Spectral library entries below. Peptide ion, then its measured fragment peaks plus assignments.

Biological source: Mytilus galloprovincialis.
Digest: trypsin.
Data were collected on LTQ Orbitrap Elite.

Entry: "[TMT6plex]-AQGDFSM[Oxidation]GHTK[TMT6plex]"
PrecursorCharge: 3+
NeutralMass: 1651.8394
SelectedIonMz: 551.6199
mz_values: [110.071, 120.080, 230.170, 253.241, 255.248, 257.255, 259.262, 259.274, 341.230, 376.276, 429.089, 477.323, 523.370, 526.543, 601.314, 748.379, 753.548, 779.879, 807.415, 811.953, 815.390, 819.220, 835.414, 880.428, 919.145, 962.341, 975.471, 978.717, 1045.531, 1111.256, 1124.682, 1137.185, 1164.835, 1170.695, 1239.416, 1327.205, 1375.058, 1457.896, 1477.621, 1595.894]
intensity_values: [386, 249, 275, 932, 210, 778, 196, 882, 208, 200, 201, 215, 999, 130, 385, 213, 313, 149, 204, 113, 121, 117, 121, 184, 116, 120, 200, 131, 136, 138, 157, 131, 151, 145, 155, 175, 179, 164, 153, 172]
label: ["Imm-H", "Imm-F", "intact tag", null, null, null, null, null, null, "y1", null, "y2", null, null, "b4", "b5", null, null, "a6", null, null, null, "b6", null, null, null, "b8-CH4SO", null, null, null, null, null, null, null, null, null, null, null, null, null]
Chance of being right: 0.99

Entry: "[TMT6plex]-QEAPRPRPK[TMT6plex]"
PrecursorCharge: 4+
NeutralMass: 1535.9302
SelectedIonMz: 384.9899
mz_values: [102.053, 110.071, 112.087, 113.070, 115.086, 171.076, 175.119, 188.159, 212.139, 230.170, 237.135, 253.241, 254.161, 255.248, 257.255, 259.261, 259.274, 313.207, 330.233, 358.228, 376.275, 402.963, 418.250, 446.244, 459.276, 462.293, 473.328, 481.807, 487.271, 530.312, 555.309, 558.307, 570.379, 583.306, 605.352, 612.340, 612.395, 633.397, 709.456, 805.485]
intensity_values: [116, 174, 58, 50, 55, 52, 59, 50, 96, 830, 162, 625, 97, 46, 777, 55, 719, 55, 148, 823, 422, 79, 123, 305, 263, 49, 814, 89, 999, 52, 134, 276, 46, 99, 104, 50, 53, 55, 154, 238]
label: ["Imm-E", null, "Imm-R-NH3", null, null, null, null, null, null, "intact tag", null, null, "int PR", null, null, null, null, null, "a1", "b1", "y1", null, null, "b6-NH3^2+", "a2", null, "y2", "y6-NH3^2+", "b2", "a3", null, "b3", null, null, null, null, null, null, "y4-NH3", null]
Chance of being right: 0.99

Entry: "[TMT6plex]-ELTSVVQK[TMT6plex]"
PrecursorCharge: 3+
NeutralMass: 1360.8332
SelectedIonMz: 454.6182
mz_values: [101.070, 110.071, 120.081, 158.092, 175.119, 187.143, 230.170, 251.248, 255.261, 257.255, 259.274, 331.218, 359.213, 376.276, 456.337, 472.297, 486.323, 487.307, 504.335, 545.349, 555.333, 573.345, 598.338, 603.404, 619.366, 632.380, 637.432, 642.367, 660.376, 731.453, 741.430, 748.436, 749.439, 752.442, 759.446, 920.305, 1213.364, 1257.285, 1352.124, 1353.784]
intensity_values: [76, 236, 128, 57, 154, 58, 302, 450, 435, 458, 721, 110, 381, 665, 76, 391, 62, 319, 784, 57, 196, 512, 64, 385, 116, 205, 58, 582, 999, 233, 101, 78, 225, 75, 265, 65, 59, 61, 81, 53]
label: ["Imm-Q", null, null, null, null, null, "intact tag", null, null, null, null, "a1", "b1", "y1", null, "b2", "y2-H2O", "y2-NH3", "y2", "a3", "b3-H2O", "b3", null, "y3", null, "a4", null, "b4-H2O", "b4", "a5", "b5-H2O", null, null, null, "b5", null, null, null, null, null]
Chance of being right: 0.99

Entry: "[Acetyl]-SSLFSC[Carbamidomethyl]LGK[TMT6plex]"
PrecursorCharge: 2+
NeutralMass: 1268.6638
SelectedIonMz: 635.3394
mz_values: [120.079, 149.735, 152.914, 154.388, 155.559, 157.528, 179.910, 223.517, 230.169, 241.387, 253.241, 255.260, 259.273, 302.171, 312.153, 351.461, 358.872, 375.107, 379.478, 409.529, 421.702, 426.480, 433.296, 463.829, 483.095, 493.767, 505.216, 516.381, 525.265, 546.379, 577.562, 578.171, 628.756, 706.408, 793.440, 828.423, 837.528, 907.396, 916.349, 940.510]
intensity_values: [431, 284, 293, 314, 295, 309, 283, 290, 417, 282, 612, 519, 922, 299, 689, 277, 328, 287, 334, 301, 305, 394, 619, 366, 447, 361, 365, 416, 378, 999, 333, 395, 409, 781, 983, 449, 443, 423, 488, 599]
label: ["Imm-F", null, null, null, null, null, null, null, "intact tag", null, null, null, null, "a3", "b3-H2O", null, null, null, null, null, null, null, "y2", null, null, null, null, null, null, "y3", null, null, null, "y4", "y5", null, null, null, null, "y6"]
Chance of being right: 0.99